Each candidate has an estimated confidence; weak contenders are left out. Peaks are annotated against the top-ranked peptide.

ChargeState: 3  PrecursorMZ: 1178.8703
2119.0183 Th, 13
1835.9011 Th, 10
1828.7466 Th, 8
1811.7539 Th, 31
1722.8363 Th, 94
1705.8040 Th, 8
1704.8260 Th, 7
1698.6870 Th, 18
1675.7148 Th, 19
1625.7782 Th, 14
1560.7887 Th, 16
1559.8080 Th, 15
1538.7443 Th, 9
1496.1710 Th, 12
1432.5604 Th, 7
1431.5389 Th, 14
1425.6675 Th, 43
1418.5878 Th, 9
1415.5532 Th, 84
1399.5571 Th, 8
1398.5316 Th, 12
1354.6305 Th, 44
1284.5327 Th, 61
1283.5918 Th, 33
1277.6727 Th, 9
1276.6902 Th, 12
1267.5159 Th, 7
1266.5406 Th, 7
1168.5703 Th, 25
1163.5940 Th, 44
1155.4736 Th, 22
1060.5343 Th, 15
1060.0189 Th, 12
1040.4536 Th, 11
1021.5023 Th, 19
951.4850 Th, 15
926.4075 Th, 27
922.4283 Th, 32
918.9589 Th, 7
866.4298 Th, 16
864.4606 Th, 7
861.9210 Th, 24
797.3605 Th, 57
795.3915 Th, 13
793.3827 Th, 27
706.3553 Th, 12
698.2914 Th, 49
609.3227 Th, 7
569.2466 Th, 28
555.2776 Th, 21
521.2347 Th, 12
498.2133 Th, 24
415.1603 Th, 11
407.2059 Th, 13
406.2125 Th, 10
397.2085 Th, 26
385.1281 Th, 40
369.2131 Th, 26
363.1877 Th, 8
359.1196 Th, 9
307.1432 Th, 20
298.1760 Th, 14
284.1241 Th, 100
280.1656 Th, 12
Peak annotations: int. LPS-H2O = 280.1656, int. PAD = 284.1241, int. LPS = 298.1760, y2 = 307.1432, int. END = 359.1196, int. PSLA = 369.2131, b3 = 385.1281, int. PADL = 397.2085, y3 = 406.2125, b4 = 498.2133, y4 = 521.2347, int. PSLAAD = 555.2776, b5 = 569.2466, b6 = 698.2914, b7 = 797.3605, y16 2+ = 918.9589, b8 = 926.4075, b9 = 1040.4536, b10 = 1155.4736, b11 = 1284.5327, b12-NH3 = 1398.5316, b12 = 1415.5532, b15 = 1698.6870, y15-H2O = 1705.8040, b16 = 1811.7539
Rank 1: SHC[Carbamidomethyl]IAEVENDEMPADLPSLAADFVESK[Carboxymethyl]DVC[Carbamidomethyl]K, probability 35%
Precursor neutral mass: 3533.589 Da

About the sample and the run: Taxonomy: Homo sapiens. Experimental condition: material: wound fluid; clinical group: fingertip amputation wound; treatment: silicone finger cap. Proteins were proteolysed with trypsin. Measurements were performed with Q Exactive HF as the instrument.